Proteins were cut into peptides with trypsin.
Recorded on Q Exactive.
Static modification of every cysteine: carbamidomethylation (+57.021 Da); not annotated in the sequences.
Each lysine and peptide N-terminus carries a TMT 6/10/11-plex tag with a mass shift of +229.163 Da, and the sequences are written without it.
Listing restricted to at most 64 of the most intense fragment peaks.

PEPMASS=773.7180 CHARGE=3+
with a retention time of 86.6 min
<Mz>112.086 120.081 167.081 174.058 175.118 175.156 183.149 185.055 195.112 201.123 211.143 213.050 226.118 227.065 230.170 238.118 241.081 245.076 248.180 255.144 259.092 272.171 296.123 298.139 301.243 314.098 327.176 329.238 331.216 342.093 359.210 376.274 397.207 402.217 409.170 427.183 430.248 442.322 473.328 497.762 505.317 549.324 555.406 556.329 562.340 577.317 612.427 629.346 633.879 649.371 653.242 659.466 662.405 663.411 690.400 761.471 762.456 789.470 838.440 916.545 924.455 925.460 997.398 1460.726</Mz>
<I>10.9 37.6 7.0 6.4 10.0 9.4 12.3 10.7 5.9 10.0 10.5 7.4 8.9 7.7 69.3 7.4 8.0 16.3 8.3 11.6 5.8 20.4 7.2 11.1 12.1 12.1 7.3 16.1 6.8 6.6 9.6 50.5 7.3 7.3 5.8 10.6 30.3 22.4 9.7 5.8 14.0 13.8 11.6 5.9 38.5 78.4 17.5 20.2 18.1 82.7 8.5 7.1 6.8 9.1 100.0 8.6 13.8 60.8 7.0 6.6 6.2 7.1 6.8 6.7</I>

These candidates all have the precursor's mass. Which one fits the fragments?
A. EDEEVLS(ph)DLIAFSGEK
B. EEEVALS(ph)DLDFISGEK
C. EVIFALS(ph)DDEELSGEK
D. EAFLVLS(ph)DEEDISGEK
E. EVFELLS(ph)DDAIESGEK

The answer is D.

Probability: 0.99
Peak labels:
b4 690.400
y4 649.371
b3 577.317
intact tag 230.170
b5 789.470
y1 376.274
y3 562.340
immonium F 120.081
b2 430.248
int(DE) 245.076
y2 505.317
y5 762.456
a3 549.324
int(IS) 201.123
b1 359.210
a5 761.471
int(EE-H2O) 241.081
int(DE-H2O) 227.065
a1 331.216
a4 662.405
int(EE) 259.092